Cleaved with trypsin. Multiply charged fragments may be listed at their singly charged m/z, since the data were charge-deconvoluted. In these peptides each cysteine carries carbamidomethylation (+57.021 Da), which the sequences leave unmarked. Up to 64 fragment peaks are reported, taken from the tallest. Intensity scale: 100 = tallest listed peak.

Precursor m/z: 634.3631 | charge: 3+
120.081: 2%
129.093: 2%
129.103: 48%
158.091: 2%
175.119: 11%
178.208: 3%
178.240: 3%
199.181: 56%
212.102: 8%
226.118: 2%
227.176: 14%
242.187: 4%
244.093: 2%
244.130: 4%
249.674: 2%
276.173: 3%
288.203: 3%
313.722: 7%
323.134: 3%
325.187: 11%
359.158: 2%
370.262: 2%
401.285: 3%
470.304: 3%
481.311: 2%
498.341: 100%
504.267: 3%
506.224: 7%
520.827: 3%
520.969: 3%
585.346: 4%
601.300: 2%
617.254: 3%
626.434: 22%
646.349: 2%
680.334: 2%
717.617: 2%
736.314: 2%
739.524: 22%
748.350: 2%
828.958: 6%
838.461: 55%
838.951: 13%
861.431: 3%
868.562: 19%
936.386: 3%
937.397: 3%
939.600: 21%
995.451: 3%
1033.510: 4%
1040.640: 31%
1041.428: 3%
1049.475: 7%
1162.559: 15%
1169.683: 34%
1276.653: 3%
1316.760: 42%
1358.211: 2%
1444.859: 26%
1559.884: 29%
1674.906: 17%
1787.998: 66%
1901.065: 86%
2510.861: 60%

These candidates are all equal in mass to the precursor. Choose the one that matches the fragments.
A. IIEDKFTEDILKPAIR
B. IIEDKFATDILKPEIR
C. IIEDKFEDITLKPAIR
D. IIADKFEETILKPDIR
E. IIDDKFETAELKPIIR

Select E (IIDDKFETAELKPIIR). Matched b and y ion counts: 5 for A, 7 for B, 5 for C, 5 for D and 25 for E.

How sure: 99%
Fragment annotation:
ion	m/z
immonium F	120.081
y1-NH3	158.091
y1	175.119
a2	199.181
b2	227.176
int(LK)	242.187
int(DK)	244.130
y4²⁺	249.674
y2	288.203
y5²⁺	313.722
int(DDK)	359.158
y6²⁺	370.262
y3	401.285
y8²⁺	470.304
y4-NH3	481.311
y4	498.341
int(DDKF)	506.224
y9²⁺	520.827
y10²⁺	585.346
y5	626.434
y6	739.524
y14-H2O²⁺	828.958
b7	861.431
y7	868.562
y8	939.600
b9	1033.510
y9	1040.640
b10	1162.559
y10	1169.683
y11	1316.760
y12	1444.859
y13	1559.884
y14	1674.906
y15	1787.998
p	1901.065